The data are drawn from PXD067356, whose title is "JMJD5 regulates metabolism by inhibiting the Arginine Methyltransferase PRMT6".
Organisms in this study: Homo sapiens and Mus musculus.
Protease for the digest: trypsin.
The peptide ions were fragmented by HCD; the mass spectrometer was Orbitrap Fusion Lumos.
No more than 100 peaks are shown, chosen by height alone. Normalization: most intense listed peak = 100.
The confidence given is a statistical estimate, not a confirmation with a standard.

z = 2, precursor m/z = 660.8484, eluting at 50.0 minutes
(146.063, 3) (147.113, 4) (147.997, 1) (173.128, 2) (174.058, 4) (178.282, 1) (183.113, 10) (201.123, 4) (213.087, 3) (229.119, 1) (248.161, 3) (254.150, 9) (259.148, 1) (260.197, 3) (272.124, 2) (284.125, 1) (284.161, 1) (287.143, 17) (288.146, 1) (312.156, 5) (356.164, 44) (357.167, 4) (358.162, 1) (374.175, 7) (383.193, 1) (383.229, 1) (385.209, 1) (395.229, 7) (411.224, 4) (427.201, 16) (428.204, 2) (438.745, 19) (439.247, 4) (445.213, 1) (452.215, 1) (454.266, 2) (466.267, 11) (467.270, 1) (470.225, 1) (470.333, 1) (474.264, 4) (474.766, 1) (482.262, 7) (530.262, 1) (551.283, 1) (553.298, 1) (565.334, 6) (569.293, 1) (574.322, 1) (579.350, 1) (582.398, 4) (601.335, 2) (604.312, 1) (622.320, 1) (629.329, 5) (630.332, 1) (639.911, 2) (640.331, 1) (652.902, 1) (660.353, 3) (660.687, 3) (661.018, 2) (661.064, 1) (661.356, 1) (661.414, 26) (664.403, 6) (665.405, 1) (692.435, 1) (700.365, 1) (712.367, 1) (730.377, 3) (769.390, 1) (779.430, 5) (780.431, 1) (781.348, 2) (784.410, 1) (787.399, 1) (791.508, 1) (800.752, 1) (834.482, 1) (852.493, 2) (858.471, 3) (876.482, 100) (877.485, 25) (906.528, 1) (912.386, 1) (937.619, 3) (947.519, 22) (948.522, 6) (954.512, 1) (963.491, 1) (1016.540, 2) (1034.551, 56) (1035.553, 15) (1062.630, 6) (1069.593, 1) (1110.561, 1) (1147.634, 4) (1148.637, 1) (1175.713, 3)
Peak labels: y8 = 876.482, y10 = 1034.551, b3-H2O = 356.164, y8 iso1 = 877.485, y9 = 947.519, y8^2 = 438.745, b2 = 287.143, b4-H2O = 427.201, y10 iso1 = 1035.553, y4 = 466.267, internal IS-H2O = 183.113, y3 = 395.229, b3 = 374.175, internal PDVVA = 482.262, y6 = 664.403, y5 = 565.334, y9 iso1 = 948.522, internal PDVVAF = 629.329, internal PDV = 312.156, y7 = 779.430, b1 = 174.058, y8^2 iso1 = 439.247, internal PDVV = 411.224, y9^2 = 474.264, y11 = 1147.634, y1 = 147.113, internal IS = 201.123, b3-H2O iso1 = 357.167, y2 = 248.161, internal PD = 213.087, a1 = 146.063, y8-H2O = 858.471, y10-H2O = 1016.540, internal IS-CO = 173.128, b4-H2O iso1 = 428.204, internal APDV = 383.193, y11 iso1 = 1148.637, y4 iso1 = 467.270, y6 iso1 = 665.405, b4 = 445.213, a2 = 259.148, b2 iso1 = 288.146, y9^2 iso1 = 474.766, y7 iso1 = 780.431, internal PDVVAF iso1 = 630.332, internal DVVA = 385.209, y11^2 = 574.322, internal APD = 284.125
Proposed sequence: [Acetyl]-MISAPDVVAFTK
Assignment confidence: confident
Mods: acetylation on the N-terminus
Precursor mass error: +2.1 ppm
Matched intensity: 80%
Bonds covered: 11 of 11
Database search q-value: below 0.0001
Precursor neutral mass: 1319.682 Da
Order not shown by the fragments: none